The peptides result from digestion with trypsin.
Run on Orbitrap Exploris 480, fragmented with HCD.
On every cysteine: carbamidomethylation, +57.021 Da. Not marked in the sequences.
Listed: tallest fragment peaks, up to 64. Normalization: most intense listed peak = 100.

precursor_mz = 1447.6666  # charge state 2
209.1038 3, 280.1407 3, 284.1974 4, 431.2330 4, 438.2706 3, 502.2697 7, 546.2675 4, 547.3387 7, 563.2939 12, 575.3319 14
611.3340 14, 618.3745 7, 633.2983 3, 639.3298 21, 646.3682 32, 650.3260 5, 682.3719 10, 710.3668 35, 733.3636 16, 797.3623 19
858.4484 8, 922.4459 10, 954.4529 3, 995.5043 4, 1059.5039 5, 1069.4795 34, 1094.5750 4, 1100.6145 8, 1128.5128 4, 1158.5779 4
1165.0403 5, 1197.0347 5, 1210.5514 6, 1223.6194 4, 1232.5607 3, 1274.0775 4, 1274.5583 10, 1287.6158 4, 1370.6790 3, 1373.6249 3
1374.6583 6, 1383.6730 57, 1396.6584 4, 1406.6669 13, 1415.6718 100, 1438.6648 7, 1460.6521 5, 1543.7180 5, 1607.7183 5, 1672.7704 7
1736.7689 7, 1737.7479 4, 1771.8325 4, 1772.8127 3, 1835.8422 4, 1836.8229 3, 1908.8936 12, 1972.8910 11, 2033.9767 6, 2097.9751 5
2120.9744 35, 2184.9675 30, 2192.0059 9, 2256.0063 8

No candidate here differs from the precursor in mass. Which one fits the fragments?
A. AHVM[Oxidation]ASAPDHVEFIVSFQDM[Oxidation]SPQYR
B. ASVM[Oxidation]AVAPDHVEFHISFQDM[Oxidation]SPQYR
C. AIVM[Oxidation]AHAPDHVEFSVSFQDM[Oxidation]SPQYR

The answer is C. Count of matched b and y ions: 7 for A, 5 for B and 25 for C.

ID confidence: 99%
Peaks accounted for: internal-AHA = 280.1407 | b3 = 284.1974 | b4 = 431.2330 | b5-CH4SO = 438.2706 | b5 = 502.2697 | y4-NH3 = 546.2675 | y4 = 563.2939 | b6-CH4SO = 575.3319 | a6 = 611.3340 | y5-NH3 = 633.2983 | b6 = 639.3298 | b7-CH4SO = 646.3682 | y5 = 650.3260 | a7 = 682.3719 | b7 = 710.3668 | y6-CH4SO = 733.3636 | y6 = 797.3623 | b9-CH4SO = 858.4484 | b9 = 922.4459 | b10-CH4SO = 995.5043 | b10 = 1059.5039 | b11-CH4SO = 1094.5750 | y19^2 = 1128.5128 | b11 = 1158.5779 | y20-CH4SO^2 = 1165.0403 | y20^2 = 1197.0347 | y10-CH4SO = 1210.5514 | b12-CH4SO = 1223.6194 | y21^2 = 1232.5607 | y10 = 1274.5583 | b12 = 1287.6158 | b13-CH4SO = 1370.6790 | y11 = 1373.6249 | y12-CH4SO = 1396.6584 | parent-CH4SO^2 = 1415.6718 | parent-H2O^2 = 1438.6648 | y12 = 1460.6521 | y13-CH4SO = 1543.7180 | y13 = 1607.7183 | y14-CH4SO = 1672.7704 | y14 = 1736.7689 | y15-CH4SO = 1771.8325 | y15 = 1835.8422 | y16-CH4SO = 1908.8936 | y16 = 1972.8910 | b19-CH4SO = 2033.9767 | b19 = 2097.9751 | y18-CH4SO = 2120.9744 | y18 = 2184.9675 | y19-CH4SO = 2192.0059 | y19 = 2256.0063